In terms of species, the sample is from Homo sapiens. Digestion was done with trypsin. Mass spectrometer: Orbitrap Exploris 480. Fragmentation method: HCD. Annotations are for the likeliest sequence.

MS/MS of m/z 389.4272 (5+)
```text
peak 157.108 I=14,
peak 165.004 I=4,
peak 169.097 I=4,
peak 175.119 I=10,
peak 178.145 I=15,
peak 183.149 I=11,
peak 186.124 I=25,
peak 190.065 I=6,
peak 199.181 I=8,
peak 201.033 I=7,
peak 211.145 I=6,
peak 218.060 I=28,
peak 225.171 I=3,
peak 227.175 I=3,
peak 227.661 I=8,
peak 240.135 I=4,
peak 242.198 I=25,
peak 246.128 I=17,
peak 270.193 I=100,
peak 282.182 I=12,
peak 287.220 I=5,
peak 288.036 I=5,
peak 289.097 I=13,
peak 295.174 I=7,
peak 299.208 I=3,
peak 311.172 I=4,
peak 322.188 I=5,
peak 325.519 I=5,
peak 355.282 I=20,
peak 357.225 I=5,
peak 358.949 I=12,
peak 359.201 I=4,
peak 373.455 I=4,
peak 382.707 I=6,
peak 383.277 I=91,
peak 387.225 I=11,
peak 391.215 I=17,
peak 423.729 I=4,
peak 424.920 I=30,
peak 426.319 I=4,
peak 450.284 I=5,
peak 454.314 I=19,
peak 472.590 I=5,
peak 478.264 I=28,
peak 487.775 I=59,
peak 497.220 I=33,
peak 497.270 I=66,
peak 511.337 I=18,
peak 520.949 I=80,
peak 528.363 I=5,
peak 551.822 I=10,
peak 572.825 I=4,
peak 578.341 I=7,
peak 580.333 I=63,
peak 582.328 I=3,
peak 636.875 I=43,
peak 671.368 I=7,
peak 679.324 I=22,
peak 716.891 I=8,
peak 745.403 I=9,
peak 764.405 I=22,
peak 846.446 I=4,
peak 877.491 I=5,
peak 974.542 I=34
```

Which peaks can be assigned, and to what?
450.284 is y3 +FRK | 578.341 is y4 +Q | 764.405 is y6 +GE | 382.707 is y6^2+ | 877.491 is y7 +L | 974.542 is y8 +P | 487.775 is y8^2+ | 325.519 is y8^3+ | 551.822 is y9^2+ +K | 580.333 is y10^2+ +G | 387.225 is y10^3+ | 636.875 is y11^2+ +I | 424.920 is y11^3+ | 716.891 is y12^2+ +C(cam) | 478.264 is y12^3+ | 745.403 is y13^2+ +G | 497.270 is y13^3+ | 520.949 is y14^3+ +A | 270.193 is b2 +RL | 383.277 is b3 +I | 454.314 is b4 +A | 227.661 is b4^2+ | 511.337 is b5 +G | 671.368 is b6 +C(cam) | 242.198 is a2 | 355.282 is a3 | 426.319 is a4 | 183.149 is internal PL-CO | 186.124 is internal GK | 190.065 is internal GC(cam)-CO | 199.181 is internal LI-CO | 211.145 is internal PL | 218.060 is internal GC(cam) | 227.175 is internal LI | 289.097 is internal AGC(cam) | 299.208 is internal IGK

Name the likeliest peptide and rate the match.
RLIAGC(cam)IGKPLGEQFRK
P(correct): 99%
Runners-up: none found

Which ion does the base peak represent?
m/z 270.193 is labelled b2, which refers to the first 2 residues (RL), charge 1+.

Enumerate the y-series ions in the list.
y3, y4, y6, y7, y8, y9, y10, y11, y12, y13 and y14.

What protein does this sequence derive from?
Exportin-5 (XPO5, Q9HAV4), residues 1152 to 1168.